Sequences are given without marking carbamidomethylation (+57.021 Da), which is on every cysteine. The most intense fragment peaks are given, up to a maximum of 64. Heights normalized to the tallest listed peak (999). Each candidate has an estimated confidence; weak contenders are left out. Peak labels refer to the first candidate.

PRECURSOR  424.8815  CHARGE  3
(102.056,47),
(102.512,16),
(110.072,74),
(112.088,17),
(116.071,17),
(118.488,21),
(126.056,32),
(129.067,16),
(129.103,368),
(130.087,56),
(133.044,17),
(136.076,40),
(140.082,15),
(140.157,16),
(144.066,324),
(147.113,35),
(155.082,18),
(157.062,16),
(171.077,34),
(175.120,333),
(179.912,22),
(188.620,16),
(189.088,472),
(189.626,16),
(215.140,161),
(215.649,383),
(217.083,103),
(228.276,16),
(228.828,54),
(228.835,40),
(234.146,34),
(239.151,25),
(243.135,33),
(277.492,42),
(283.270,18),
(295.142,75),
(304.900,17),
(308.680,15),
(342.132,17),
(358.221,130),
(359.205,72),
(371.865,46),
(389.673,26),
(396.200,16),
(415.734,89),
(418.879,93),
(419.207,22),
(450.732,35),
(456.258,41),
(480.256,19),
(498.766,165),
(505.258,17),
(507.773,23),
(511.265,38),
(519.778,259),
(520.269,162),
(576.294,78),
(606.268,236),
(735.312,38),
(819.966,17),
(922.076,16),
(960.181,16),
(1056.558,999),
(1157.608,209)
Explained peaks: 175.120 is y1 | 215.649 is y3^2+ | 358.221 is y5^2+ | 415.734 is y6^2+ | 480.256 is y7^2+ | 1056.558 is y8 | 1157.608 is y9 | 217.083 is b2 | 519.778 is y8-18^2+ | 520.269 is y8-17^2+ | 189.088 is a2 | 418.879 is parent-18^3+ | 419.207 is parent-17^3+ | 342.132 is PED internal | 102.056 is E immonium | 112.088 is R-17 immonium
Top hit: DTPEDREVRR, 99%
Chemical formula: C50H85N19O20
Monoisotopic mass: 1271.6218 Da
Bond coverage: 7 of 9
Source protein: Proteasome assembly chaperone 1 (Psmg1, Q9JK23)
Taxon: Mus musculus
Stretches of unproven order: R6-E7, V8-R9

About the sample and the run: Sample species: Mus musculus. Digest: trypsin. Measured on Q Exactive HF. Peaks come from MaxQuant's processed lists, in which most multiply charged fragments are given as 1+.